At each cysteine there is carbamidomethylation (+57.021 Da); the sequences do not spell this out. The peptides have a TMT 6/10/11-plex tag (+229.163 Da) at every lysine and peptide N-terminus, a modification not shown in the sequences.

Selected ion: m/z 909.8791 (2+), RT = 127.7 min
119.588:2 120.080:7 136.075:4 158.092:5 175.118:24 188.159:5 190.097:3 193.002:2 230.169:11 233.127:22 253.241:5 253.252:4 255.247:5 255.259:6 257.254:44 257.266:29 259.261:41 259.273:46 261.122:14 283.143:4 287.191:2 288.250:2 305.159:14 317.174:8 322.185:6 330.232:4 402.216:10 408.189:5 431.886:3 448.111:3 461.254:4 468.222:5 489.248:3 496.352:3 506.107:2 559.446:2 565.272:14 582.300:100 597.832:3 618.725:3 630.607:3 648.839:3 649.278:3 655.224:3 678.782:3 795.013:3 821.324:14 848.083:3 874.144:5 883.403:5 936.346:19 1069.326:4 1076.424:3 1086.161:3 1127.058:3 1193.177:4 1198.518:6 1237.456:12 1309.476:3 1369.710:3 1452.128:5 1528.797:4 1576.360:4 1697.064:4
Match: GDSCGDDWDPYFR, 99%
Mods: only the fixed ones; Molecular formula: C76[13C]4H108N19[15N]O27S; Share of listed intensity explained: 51%; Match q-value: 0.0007; Protein's organism: Mytilus galloprovincialis; Residues whose order the peaks leave open: G5-D6, W8-D9, P10-Y11
What each peak is:
F immonium: 120.080
Y immonium: 136.075
y1-NH3: 158.092
y1: 175.118
cleaved tag: 230.169
PY-CO internal: 233.127
PY internal: 261.122
b1: 287.191
y2-NH3: 305.159
y2: 322.185
b2: 402.216
PYF internal: 408.189
CGDD internal: 448.111
a3: 461.254
y3-NH3: 468.222
b3: 489.248
y4-NH3: 565.272
y4: 582.300
b4: 649.278
b6: 821.324
y6: 883.403
b7: 936.346
b9: 1237.456

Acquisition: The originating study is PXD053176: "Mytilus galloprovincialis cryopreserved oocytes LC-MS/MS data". The sample was sourced from Mytilus galloprovincialis. Experimental condition: material: oocytes; multiplexed conditions: seawater control, DMSO 1.5 M, ethylene glycol 1.5 M, each cryoprotectant with flash freezing or monitored slow freezing; fraction: 1. Proteolysis was carried out with trypsin. For these measurements the instrument was LTQ Orbitrap Elite.